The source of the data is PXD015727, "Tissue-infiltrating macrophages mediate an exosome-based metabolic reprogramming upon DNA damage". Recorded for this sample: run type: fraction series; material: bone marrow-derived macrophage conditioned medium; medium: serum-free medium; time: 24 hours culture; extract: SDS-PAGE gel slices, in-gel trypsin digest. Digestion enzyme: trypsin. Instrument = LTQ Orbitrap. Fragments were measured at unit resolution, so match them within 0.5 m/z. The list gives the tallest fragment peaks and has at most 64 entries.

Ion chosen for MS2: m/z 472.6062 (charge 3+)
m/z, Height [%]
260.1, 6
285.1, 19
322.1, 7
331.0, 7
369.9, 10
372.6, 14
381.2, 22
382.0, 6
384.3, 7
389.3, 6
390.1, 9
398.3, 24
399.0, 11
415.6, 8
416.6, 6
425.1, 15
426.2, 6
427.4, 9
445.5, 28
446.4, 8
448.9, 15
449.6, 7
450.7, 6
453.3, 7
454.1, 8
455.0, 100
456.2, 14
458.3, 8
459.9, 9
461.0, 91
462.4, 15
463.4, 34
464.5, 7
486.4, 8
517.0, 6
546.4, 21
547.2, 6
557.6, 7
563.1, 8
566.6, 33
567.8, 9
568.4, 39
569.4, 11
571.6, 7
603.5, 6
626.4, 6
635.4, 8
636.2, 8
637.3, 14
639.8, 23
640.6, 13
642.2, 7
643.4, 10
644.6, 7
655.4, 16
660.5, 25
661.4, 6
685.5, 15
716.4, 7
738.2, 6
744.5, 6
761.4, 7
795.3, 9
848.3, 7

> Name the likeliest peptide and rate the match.
HFVALSTNTAKVK
Estimated probability: 99%
Alternative assignments: none

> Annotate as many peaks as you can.
445.5 (y4) | 546.4 (y5) | 660.5 (y6) | 331.0 (y6++) | 381.2 (y7++) | 425.1 (y8++) | 517.0 (y10++) | 566.6 (y11++) | 639.8 (y12++) | 285.1 (b2) | 384.3 (b3) | 455.0 (b4) | 568.4 (b5) | 655.4 (b6) | 486.4 (b9++) | 635.4 (b12++) | 369.9 (b7-H2O++) | 446.4 (y4 iso1) | 456.2 (b4 iso1) | 547.2 (y5 iso1) | 569.4 (b5 iso1) | 661.4 (y6 iso1)

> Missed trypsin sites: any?
Yes, 1: after K11.